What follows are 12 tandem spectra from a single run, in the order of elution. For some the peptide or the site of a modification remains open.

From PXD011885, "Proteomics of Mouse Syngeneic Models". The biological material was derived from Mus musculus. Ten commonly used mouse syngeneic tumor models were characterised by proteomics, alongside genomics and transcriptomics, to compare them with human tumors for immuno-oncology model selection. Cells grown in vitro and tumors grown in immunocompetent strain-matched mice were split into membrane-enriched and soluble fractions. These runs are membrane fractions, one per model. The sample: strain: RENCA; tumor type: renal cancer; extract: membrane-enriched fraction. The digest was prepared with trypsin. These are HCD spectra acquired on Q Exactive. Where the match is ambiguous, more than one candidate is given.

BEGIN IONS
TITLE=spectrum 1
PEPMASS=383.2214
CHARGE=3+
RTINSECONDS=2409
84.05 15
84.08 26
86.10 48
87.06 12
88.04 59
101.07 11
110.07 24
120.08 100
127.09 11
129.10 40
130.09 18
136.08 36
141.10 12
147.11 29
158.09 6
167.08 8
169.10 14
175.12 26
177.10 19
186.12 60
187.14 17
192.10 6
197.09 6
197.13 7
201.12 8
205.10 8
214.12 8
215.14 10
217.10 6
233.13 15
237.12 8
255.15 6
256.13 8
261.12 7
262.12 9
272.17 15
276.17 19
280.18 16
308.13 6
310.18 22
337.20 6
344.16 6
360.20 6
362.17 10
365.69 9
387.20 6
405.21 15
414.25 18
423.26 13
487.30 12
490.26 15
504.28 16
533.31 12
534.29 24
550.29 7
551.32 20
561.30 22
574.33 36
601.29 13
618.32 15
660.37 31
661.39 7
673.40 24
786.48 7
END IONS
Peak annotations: 84.08 = immonium K-NH3, 86.10 = immonium L/I, 136.08 = immonium Y, 158.09 = y1-NH3, 175.12 = y1, 233.13 = a2, 255.15 = y2-NH3, 261.12 = b2, 272.17 = y2, 337.20 = y6^2, 344.16 = b3-H2O, 362.17 = b3, 487.30 = y4, 574.33 = b5, 673.40 = y6, 786.48 = y7
Sequence: PYTIVSSKPR
ID confidence: 0.90
Modifications: none
Formula: C52H86N14O15
Precursor neutral mass: 1146.642 Da

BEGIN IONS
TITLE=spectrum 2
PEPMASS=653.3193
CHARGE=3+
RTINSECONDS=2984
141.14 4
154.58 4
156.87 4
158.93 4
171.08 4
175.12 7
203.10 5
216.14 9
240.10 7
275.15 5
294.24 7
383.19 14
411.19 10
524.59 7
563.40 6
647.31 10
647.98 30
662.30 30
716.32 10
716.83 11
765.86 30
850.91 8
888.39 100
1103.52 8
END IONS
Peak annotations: 175.12 = y1, 216.14 = int SK, 240.10 = b2-H2O, 411.19 = b4-NH3, 647.31 = prec-H2O^3, 662.30 = y5, 716.32 = y13^2, 716.83 = y13^2 13C, 765.86 = y14^2, 850.91 = y16^2, 888.39 = y7, 1103.52 = y9
Sequence: QEGLVEGAASKPEPC[+57.0215]TER
ID confidence: 0.90
Modifications: carbamidomethylation on C15
Formula: C80H132N24O31S
Precursor neutral mass: 1956.936 Da

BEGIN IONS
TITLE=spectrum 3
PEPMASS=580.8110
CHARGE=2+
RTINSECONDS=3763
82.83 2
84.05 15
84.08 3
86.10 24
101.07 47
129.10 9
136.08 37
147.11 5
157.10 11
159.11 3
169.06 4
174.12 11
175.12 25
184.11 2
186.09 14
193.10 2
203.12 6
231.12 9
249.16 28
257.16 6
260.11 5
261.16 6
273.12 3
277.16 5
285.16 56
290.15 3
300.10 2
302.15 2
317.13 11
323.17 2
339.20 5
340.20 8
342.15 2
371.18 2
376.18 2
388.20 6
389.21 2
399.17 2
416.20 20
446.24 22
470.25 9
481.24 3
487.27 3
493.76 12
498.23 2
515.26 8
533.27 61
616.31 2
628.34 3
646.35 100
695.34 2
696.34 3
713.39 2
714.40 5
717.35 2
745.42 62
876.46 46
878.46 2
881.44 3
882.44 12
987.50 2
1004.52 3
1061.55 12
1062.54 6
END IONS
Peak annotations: 84.05 = immonium Q-NH3, 86.10 = immonium L/I, 101.07 = immonium Q, 129.10 = a2, 157.10 = b2, 175.12 = y1, 186.09 = int GQ, 203.12 = int MV-CO, 231.12 = int MV, 257.16 = a3, 260.11 = int QM, 273.12 = y2-NH3, 285.16 = b3, 290.15 = y2, 317.13 = int GQM, 388.20 = a4, 389.21 = y3, 399.17 = b4-NH3, 416.20 = b4, 446.24 = y4, 487.27 = a5, 493.76 = y9-H2O^2, 498.23 = b5-NH3, 515.26 = b5, 533.27 = y5, 628.34 = b6, 646.35 = y6, 745.42 = y7, 876.46 = y8, 987.50 = y9-NH3, 1004.52 = y9, 1061.55 = y10
Sequence: VGQMVISGVDR
ID confidence: 0.99
Modifications: none
Formula: C48H85N15O16S
Precursor neutral mass: 1159.607 Da

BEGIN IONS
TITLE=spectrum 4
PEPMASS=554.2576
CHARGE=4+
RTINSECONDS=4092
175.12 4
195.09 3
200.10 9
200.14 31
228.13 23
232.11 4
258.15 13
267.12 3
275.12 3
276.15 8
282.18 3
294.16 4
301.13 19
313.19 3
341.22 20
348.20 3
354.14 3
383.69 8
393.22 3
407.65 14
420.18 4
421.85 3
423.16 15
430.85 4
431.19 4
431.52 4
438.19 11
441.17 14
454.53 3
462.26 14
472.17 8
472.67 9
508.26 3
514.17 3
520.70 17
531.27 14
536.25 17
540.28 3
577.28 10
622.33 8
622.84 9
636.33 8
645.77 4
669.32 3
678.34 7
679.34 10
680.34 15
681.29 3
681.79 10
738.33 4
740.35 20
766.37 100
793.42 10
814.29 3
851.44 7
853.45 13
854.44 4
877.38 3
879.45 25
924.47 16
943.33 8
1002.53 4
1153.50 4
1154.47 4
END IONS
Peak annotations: 258.15 = y2-H2O, 276.15 = y2, 301.13 = b2, 348.20 = int PLH, 407.65 = b6^2, 420.18 = b3-H2O, 430.85 = b10^3, 431.19 = b10^3 13C, 431.52 = b10^3 13C2, 438.19 = b3, 454.53 = b11^3, 462.26 = y4, 472.17 = b7^2, 472.67 = b7^2 13C, 514.17 = int HC[+57.0215]TD, 520.70 = b8^2, 531.27 = y9^2, 577.28 = y5, 636.33 = y11^2, 645.77 = b10^2, 681.29 = b11^2, 740.35 = y6, 814.29 = b6, 853.45 = y7, 924.47 = y8, 943.33 = b7, 1153.50 = b9
Sequence: YHHC[+57.0215]TDEPLHAIYDSVEK
ID confidence: 0.99
Modifications: carbamidomethylation on C4
Formula: C97H140N26O32S
Precursor neutral mass: 2213.001 Da
Probable co-eluting peptide: NLLPETTYR (2+), giving 175.12 = y1, 228.13 = b2, 341.22 = b3, 540.28 = y4, 669.32 = y5, 766.37 = y6

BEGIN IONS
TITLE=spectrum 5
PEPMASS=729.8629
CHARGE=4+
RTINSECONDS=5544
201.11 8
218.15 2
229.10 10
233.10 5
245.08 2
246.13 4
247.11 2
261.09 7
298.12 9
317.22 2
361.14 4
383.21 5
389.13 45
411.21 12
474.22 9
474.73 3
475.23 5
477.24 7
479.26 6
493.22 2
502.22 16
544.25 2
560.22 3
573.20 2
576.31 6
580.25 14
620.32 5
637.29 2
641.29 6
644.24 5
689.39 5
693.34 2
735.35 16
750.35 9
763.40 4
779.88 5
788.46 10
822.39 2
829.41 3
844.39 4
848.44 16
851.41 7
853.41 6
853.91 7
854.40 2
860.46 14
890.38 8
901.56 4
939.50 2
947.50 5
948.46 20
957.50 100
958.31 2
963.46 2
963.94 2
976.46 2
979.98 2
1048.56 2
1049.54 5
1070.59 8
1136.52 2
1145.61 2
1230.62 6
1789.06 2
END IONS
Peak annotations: 218.15 = y2, 317.22 = y3, 620.32 = y6, 735.35 = y7, 779.88 = b14-H2O^2, 844.39 = b15-H2O^2, 848.44 = y8, 853.41 = b15^2, 853.91 = b15^2 13C, 947.50 = y9, 976.46 = b17-H2O^2, 1048.56 = y10
Sequence: GKPVQHFMNTSTFTEYTVLDESSVAK
ID confidence: 0.90
Modifications: none
Formula: C129H198N32O43S
Precursor neutral mass: 2915.422 Da

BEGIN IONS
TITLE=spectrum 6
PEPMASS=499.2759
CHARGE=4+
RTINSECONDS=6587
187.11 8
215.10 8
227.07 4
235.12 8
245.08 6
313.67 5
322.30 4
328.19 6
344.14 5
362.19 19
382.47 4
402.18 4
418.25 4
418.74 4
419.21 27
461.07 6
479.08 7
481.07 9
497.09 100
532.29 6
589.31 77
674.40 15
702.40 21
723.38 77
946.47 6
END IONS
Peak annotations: 187.11 = y2-NH3, 215.10 = int DV, 235.12 = int PH, 313.67 = y6^2, 344.14 = int EDV, 362.19 = y7^2, 402.18 = b3-NH3, 418.74 = y8^2, 419.21 = b3, 532.29 = b4, 589.31 = b5, 702.40 = b6, 723.38 = y7, 946.47 = b8
Sequence: RFDLGLEDVLIPHVDAGK
ID confidence: 0.90
Modifications: none
Formula: C90H144N24O27
Precursor neutral mass: 1993.074 Da

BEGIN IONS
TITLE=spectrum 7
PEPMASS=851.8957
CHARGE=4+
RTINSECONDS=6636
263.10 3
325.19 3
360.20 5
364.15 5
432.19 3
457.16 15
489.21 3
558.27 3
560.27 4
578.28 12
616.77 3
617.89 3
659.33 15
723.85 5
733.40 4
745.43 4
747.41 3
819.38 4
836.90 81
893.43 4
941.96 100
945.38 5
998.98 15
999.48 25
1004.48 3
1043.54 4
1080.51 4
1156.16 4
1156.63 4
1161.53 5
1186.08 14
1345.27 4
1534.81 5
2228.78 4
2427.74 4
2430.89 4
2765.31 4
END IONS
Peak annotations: 263.10 = int FD, 325.19 = int NPL, 360.20 = y3, 364.15 = int FDT, 457.16 = int PDED, 489.21 = int PNYN, 558.27 = y15^3, 560.27 = b5-H2O, 578.28 = b5, 659.33 = y12^2, 723.85 = y13^2, 836.90 = y15^2, 893.43 = y16^2, 941.96 = y17^2, 998.98 = y18^2, 999.48 = y18^2 13C, 1080.51 = y19^2, 1161.53 = y11, 1186.08 = y21^2
Sequence: TIFDTPDEDPNYNPLPEERPGGFAWGEGQR
ID confidence: 0.90
Modifications: none
Formula: C151H214N40O51
Precursor neutral mass: 3403.554 Da

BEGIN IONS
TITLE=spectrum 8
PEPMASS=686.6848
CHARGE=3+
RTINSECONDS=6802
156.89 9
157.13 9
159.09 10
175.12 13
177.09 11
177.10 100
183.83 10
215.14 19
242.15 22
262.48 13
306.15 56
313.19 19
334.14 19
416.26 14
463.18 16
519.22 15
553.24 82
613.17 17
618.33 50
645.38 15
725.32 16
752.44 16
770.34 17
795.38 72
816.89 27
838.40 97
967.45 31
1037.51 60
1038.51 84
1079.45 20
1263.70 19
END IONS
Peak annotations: 157.13 = a2, 159.09 = immonium W, 175.12 = y1, 242.15 = int AIG, 313.19 = int AIGA, 416.26 = y3, 553.24 = int PPGWD, 618.33 = y5, 816.89 = y14^2, 967.45 = y8
Sequence: LAIGAPPGWDLEGYSDIQR
ID confidence: 0.90
Modifications: none
Formula: C93H140N24O29
Precursor neutral mass: 2057.033 Da

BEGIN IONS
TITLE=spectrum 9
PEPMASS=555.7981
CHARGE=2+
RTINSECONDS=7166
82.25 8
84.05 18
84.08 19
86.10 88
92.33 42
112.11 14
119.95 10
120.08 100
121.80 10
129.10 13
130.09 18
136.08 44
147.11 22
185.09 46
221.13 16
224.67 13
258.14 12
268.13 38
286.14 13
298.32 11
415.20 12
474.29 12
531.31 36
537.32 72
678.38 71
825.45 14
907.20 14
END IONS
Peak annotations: 84.05 = immonium E-H2O, 84.08 = immonium K-NH3, 120.08 = immonium F, 129.10 = y1-H2O, 130.09 = y1-NH3, 147.11 = y1, 185.09 = b2, 258.14 = a3, 268.13 = b3-H2O, 286.14 = b3, 415.20 = b4-H2O, 474.29 = y4, 531.31 = y5, 678.38 = y6, 825.45 = y7
Sequence: [+42.0106]-AATFFGEVVK
ID confidence: 0.99
Modifications: acetylation on the N-terminus
Formula: C53H79N11O15
Precursor neutral mass: 1109.582 Da

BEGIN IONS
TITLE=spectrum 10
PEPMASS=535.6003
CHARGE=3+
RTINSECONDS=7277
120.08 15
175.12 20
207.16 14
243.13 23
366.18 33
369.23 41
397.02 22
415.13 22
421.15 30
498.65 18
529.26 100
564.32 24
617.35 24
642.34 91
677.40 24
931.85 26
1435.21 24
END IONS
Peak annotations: 120.08 = immonium F, 175.12 = y1, 243.13 = b2, 369.23 = y3, 529.26 = y4, 642.34 = y5
Sequence: IEEFLEAMLC[+57.0215]PPR
ID confidence: 0.90
Modifications: carbamidomethylation on C10
Formula: C71H113N17O21S2
Precursor neutral mass: 1603.779 Da

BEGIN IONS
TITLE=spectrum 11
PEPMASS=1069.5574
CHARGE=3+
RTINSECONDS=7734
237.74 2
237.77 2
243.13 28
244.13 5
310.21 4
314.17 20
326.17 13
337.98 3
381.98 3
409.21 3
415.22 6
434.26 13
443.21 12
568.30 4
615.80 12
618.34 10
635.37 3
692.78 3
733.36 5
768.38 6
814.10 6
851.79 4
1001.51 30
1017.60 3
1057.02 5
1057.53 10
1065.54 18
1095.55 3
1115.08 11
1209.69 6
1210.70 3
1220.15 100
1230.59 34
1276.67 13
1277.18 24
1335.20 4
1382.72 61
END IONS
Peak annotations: 243.13 = b2, 310.21 = int PLV, 314.17 = b3, 326.17 = int PDL, 415.22 = a4, 443.21 = b4, 615.80 = y11^2, 618.34 = y6, 635.37 = int PDLPLV, 733.36 = y7, 768.38 = b7, 1001.51 = y18^2, 1057.02 = y19-NH3^2, 1057.53 = y19-NH3^2 13C, 1065.54 = y19^2, 1115.08 = y20^2, 1220.15 = y22^2, 1230.59 = y11, 1276.67 = y23^2, 1277.18 = y23^2 13C, 1382.72 = y25^2
Sequence: LEAEPDLPLVQPVFITVDPERDDVAAMAR
ID confidence: 0.90
Modifications: none
Formula: C142H228N36O46S
Precursor neutral mass: 3205.650 Da

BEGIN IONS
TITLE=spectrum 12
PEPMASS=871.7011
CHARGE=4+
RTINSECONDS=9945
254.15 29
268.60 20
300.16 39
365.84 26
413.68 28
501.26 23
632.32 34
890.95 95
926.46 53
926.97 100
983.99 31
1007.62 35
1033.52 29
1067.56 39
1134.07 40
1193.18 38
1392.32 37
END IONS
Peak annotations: 254.15 = int PVG, 300.16 = b3, 632.32 = y6, 890.95 = y17^2, 926.46 = y18^2, 926.97 = y18^2 13C, 1033.52 = y20^2, 1067.56 = y10
Sequence: LDALTTGFGFPVGAATLADEVGVDVAQHVAEDLGK
ID confidence: 0.60
Alternatives: none of these - 0.40
Precursor neutral mass: 3482.775 Da